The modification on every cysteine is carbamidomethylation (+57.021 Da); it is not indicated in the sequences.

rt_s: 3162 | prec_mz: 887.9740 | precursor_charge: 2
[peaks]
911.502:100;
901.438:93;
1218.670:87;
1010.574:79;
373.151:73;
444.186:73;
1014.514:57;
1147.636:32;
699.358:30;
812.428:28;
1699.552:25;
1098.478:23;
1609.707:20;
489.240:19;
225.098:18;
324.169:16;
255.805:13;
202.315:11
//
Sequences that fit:
1. GEWAIAHVVLGSSHVGR 0.99
Modifications: none; Elemental formula: C79H123N25O22; Precursor error: +3.4 ppm; Intensity explained: 67%; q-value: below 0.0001; Protein: Paraflagellar rod component (LMXM_36_4780, E9ATR2); Residues: 53-69; Measured neutral mass: 1773.933 Da; Residues the ladder does not order: G1-W3, G11-R17
Identified fragments: [(225.098, "int SH"), (324.169, "int SHV"), (373.151, "b3"), (444.186, "b4"), (699.358, "y7"), (812.428, "y8"), (911.502, "y9"), (1010.574, "y10"), (1147.636, "y11"), (1218.670, "y12")]

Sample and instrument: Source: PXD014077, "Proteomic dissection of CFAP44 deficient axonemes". Sample source (organism): Leishmania mexicana MHOM/GT/2001/U1103. Peptides were generated by digestion with trypsin. Precursors were fragmented using HCD; instrument: Q Exactive.